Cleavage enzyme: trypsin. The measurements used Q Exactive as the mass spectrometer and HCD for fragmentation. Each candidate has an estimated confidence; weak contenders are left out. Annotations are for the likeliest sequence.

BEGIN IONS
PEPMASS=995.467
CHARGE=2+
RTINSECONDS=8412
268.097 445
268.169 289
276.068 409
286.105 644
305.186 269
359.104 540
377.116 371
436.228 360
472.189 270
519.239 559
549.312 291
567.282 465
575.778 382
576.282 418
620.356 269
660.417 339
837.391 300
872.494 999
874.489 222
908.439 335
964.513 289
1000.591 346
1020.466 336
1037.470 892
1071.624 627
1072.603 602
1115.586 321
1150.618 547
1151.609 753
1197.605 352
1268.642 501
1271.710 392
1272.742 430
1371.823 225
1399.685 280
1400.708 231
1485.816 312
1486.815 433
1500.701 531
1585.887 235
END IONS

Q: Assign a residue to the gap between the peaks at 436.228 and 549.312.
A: Gap of 113.084 observed, consistent with residue mass 113.084 for leucine or isoleucine (L/I).

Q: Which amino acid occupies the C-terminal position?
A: Lysine (K)

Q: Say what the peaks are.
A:
305.186	y3
436.228	y4
549.312	y5
620.356	y6
1197.605	y11
1268.642	y12
1399.685	y13
1500.701	y14
276.068	b2
377.116	b3
359.104	b3-H2O
472.189	b4-H2O

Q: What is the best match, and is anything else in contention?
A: DC(+57.02)TITMADSDFLALMTGK (confident, 99%)

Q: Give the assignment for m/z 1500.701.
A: m/z 1500.701 corresponds to y14, i.e. the last 14 residues (TMADSDFLALMTGK), charge 1+.